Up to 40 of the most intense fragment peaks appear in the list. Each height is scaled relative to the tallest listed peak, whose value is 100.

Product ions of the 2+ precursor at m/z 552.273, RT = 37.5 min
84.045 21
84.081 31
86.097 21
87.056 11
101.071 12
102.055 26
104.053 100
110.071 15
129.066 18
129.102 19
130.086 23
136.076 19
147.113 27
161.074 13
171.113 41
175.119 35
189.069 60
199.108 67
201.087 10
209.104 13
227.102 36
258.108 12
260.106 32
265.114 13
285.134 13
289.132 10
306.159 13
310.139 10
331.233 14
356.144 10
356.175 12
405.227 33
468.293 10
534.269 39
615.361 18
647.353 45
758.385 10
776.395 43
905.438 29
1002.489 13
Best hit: TPEEIEVMR
Confidence: almost certain, 99%
PTMs: none | Formula: C46H78N12O17S | Theoretical neutral mass: 1102.5329 Da | Share of listed intensity explained: 60% | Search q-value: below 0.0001 | Precursor neutral mass: 1102.531 Da | Order taken from the database: none
Identified fragments:
imm. E-H2O: 84.045
imm. L/I: 86.097
imm. E: 102.055
imm. M: 104.053
a2: 171.113
y1: 175.119
b2: 199.108
int PE: 227.102
y2-NH3: 289.132
y2: 306.159
b3-H2O: 310.139
int PEE: 356.144
y3: 405.227
y4: 534.269
y5: 647.353
y6-H2O: 758.385
y6: 776.395
y7: 905.438
y8: 1002.489
Probable second peptide in the scan: MGAEVFHALK/2 at m/z 551.79, with y1 147.113, b2 189.069, b3 260.106, y3 331.233, y4 468.293, y5 615.361

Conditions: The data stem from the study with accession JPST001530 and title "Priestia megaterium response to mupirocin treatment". Origin (species): Priestia megaterium NBRC 15308 = ATCC 14581. The digesting enzyme was trypsin. MS instrument: Q Exactive.